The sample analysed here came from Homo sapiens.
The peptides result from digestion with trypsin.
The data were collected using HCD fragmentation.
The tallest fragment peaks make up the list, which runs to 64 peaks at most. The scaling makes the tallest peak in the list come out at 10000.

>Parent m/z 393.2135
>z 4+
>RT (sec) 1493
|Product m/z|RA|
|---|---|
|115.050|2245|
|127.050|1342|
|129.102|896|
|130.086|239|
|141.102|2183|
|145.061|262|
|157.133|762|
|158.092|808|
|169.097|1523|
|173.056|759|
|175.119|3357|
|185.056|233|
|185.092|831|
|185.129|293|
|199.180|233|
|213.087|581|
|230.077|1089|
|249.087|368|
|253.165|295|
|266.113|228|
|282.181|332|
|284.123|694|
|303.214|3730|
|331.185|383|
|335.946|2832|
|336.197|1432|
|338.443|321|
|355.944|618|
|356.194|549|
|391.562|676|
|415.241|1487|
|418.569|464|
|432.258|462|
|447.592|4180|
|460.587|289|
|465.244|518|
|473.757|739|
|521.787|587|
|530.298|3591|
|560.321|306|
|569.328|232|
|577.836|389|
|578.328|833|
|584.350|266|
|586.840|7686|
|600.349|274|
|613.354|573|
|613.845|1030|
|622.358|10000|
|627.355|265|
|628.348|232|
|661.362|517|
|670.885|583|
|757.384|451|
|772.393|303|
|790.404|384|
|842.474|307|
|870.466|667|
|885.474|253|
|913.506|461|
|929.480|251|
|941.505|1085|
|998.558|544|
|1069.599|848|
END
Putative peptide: GGDPALIRETQEKR
Estimated probability: 0.99
Elemental formula: C65H112N22O23; Calculated mass: 1568.8271 Da; Intensity explained: 83%; Protein match: Serine--tRNA ligase, cytoplasmic (SARS1, P49591); Position in protein: 13-26; Taxon: Homo sapiens; Observed mass: 1568.825 Da
Matched peaks: b2 at 115.050 | PA-CO internal at 141.102 | GD-CO internal at 145.061 | AL-CO internal at 157.133 | y1-NH3 at 158.092 | PA internal at 169.097 | GD internal at 173.056 | y1 at 175.119 | DP-CO internal at 185.092 | AL internal at 185.129 | DP internal at 213.087 | b3 at 230.077 | PAL internal at 282.181 | DPA internal at 284.123 | y2 at 303.214 | y5 2+ at 331.185 | y11 4+ at 335.946 | y11 4+ 13C at 336.197 | y9 3+ at 391.562 | y10 3+ at 415.241 | y3 at 432.258 | y11 3+ at 447.592 | y7-NH3 2+ at 465.244 | y7 2+ at 473.757 | y8-NH3 2+ at 521.787 | y8 2+ at 530.298 | y9-H2O 2+ at 577.836 | y9-NH3 2+ at 578.328 | y9 2+ at 586.840 | y10-H2O 2+ at 613.354 | y10-NH3 2+ at 613.845 | y10 2+ at 622.358 | y5 at 661.362 | y11 2+ at 670.885 | y6-H2O at 772.393 | y6 at 790.404 | y7-NH3 at 929.480